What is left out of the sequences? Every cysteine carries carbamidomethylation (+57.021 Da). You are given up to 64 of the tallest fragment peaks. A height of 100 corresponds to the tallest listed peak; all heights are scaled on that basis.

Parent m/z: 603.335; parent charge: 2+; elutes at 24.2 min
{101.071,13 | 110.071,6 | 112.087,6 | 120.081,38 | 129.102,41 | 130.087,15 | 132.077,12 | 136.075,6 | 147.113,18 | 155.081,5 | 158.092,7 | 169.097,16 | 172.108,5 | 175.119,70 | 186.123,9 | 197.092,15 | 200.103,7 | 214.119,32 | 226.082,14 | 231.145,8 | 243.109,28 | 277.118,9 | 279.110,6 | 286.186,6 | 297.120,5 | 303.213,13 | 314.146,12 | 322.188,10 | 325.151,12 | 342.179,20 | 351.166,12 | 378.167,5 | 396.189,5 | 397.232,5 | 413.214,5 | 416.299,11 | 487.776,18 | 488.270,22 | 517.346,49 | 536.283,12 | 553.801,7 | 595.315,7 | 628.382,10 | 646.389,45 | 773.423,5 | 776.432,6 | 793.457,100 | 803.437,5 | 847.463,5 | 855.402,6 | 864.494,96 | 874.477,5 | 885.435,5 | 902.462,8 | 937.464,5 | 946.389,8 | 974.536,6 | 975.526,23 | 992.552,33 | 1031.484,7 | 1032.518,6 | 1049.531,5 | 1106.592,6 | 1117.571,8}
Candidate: VNQAFETLKR
Match confidence: near certain
Modifications: none | Molecular formula: C53H88N16O16 | Calculated monoisotopic mass: 1204.6564 Da | Cleavages seen: 9 of 9 | Stretches of unproven order: none
Ions assigned: imm(Q) 101.07, imm(R-NH3) 112.09, imm(F) 120.08, y1-NH3+ 158.09, int. QA-CO 172.11, y1+ 175.12, a2+ 186.12, b2-NH3+ 197.09, int. QA 200.10, b2+ 214.12, int. NQ 243.11, int. FE 277.12, y2-NH3+ 286.19, y2+ 303.21, int. NQA 314.15, b3-NH3+ 325.15, b3+ 342.18, int. FET 378.17, b4-NH3+ 396.19, y6++ 397.23, b4+ 413.21, y3+ 416.30, y8-H2O++ 487.78, y8-NH3++ 488.27, y4+ 517.35, y9++ 553.80, y5-H2O+ 628.38, y5+ 646.39, y6-NH3+ 776.43, y6+ 793.46, y7-NH3+ 847.46, y7+ 864.49, y8-H2O+ 974.54, y8-NH3+ 975.53, y8+ 992.55, y9+ 1106.59

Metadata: Conditions of this sample: run type: standard. The method of fragmentation was HCD. No biological sample was used; the peptides were synthesised.